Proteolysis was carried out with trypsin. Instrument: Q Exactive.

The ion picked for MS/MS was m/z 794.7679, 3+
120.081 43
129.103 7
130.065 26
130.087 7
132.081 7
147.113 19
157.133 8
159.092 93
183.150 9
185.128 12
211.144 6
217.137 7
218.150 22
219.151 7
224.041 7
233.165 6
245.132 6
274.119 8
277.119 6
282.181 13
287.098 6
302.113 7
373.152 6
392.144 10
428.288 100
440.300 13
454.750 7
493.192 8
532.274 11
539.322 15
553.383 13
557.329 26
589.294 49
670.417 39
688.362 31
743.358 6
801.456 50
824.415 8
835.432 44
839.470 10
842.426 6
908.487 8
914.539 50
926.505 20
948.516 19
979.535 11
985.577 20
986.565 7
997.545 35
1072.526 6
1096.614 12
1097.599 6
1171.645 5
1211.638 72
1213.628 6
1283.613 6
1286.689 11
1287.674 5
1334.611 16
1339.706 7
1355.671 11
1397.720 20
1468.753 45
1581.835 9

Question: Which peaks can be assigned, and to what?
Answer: {"147.113": "y1 +K", "218.150": "y2 +A", "428.288": "y4 +PI", "557.329": "y5 +E", "670.417": "y6 +L", "801.456": "y7 +M", "914.539": "y8 +L", "985.577": "y9 +A", "1171.645": "y10 +W", "1286.689": "y11 +D", "440.300": "b4", "553.383": "b5 +L", "839.470": "b9", "926.505": "b10 +S", "997.545": "b11 +A", "1096.614": "b12 +V", "1211.638": "b13 +D", "1397.720": "b14 +W", "1468.753": "b15 +A", "1581.835": "b16 +L", "129.103": "y1-H2O", "130.087": "y1-NH3", "539.322": "y5-H2O", "120.081": "b2-NH3++", "908.487": "b10-H2O", "454.750": "b10-H2O++", "979.535": "b11-H2O", "157.133": "int(AI-CO)", "183.150": "int(PI-CO)", "185.128": "int(AI)", "211.144": "int(PI)", "217.137": "int(LM-CO)", "245.132": "int(LM)", "274.119": "int(DW-CO)", "282.181": "int(PIA)", "287.098": "int(GGGD)", "302.113": "int(DW)", "373.152": "int(DWA)", "159.092": "immonium W"}

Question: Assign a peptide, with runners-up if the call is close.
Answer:
- RVAILGGGDSAVDWALMLEPIAK (0.99)